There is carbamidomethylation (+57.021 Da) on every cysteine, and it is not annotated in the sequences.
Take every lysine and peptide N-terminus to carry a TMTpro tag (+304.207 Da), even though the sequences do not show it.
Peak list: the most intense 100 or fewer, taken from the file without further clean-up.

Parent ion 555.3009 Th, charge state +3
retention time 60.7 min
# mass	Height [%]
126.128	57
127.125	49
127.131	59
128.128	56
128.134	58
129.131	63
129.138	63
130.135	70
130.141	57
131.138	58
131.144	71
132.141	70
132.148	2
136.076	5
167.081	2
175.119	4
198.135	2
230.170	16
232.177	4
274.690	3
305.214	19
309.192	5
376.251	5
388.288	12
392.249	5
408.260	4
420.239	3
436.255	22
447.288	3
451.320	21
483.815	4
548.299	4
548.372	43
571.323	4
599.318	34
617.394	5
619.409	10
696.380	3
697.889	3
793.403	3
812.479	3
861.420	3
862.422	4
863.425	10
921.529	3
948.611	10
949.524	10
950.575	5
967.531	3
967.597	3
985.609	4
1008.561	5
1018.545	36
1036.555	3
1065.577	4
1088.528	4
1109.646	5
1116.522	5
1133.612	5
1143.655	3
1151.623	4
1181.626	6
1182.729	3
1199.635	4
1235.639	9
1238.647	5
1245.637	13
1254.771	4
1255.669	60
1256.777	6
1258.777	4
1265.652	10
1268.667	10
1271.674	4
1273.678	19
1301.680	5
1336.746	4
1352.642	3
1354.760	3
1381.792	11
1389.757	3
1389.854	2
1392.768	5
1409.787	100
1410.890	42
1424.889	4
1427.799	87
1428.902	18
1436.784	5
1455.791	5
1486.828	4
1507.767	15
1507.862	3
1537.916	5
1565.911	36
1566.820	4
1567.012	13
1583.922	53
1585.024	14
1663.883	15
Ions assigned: 126.128 tag reporter, 127.125 tag reporter, 127.131 tag reporter, 128.128 tag reporter, 128.134 tag reporter, 129.131 tag reporter, 129.138 tag reporter, 130.135 tag reporter, 130.141 tag reporter, 131.138 tag reporter, 131.144 tag reporter, 132.141 tag reporter, 132.148 tag reporter, 136.076 immonium Y, 274.690 y2++, 305.214 tag ion, 408.260 a1, 436.255 b1, 451.320 y1, 548.372 y2, 571.323 a2, 599.318 b2, 617.394 y3-H3PO4, 921.529 a5, 949.524 b5, 967.597 y6-H3PO4, 1018.545 b6-H3PO4, 1065.577 y6, 1088.528 a6, 1116.522 b6, 1663.883 prec
Putative IDs:
1. MYPPRS[Phospho]PK (prob. 0.99)
Modified residues: phosphorylation on S6
Bond coverage: 5 of 7
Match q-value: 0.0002
From protein: Ataxin-2-like protein (Atxn2l, Q7TQH0)
Residues: 448-455
Precursor neutral mass: 1662.881 Da
Residues whose order the peaks leave open: P3-R5

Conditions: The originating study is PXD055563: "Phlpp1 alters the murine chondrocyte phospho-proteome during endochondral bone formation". Derived from Mus musculus. Recorded for this sample: material: chondrocytes; extract: phosphopeptide enriched (Fe-NTA); fraction: 09. Proteolysis was carried out with trypsin. Data were collected on Orbitrap Fusion Lumos.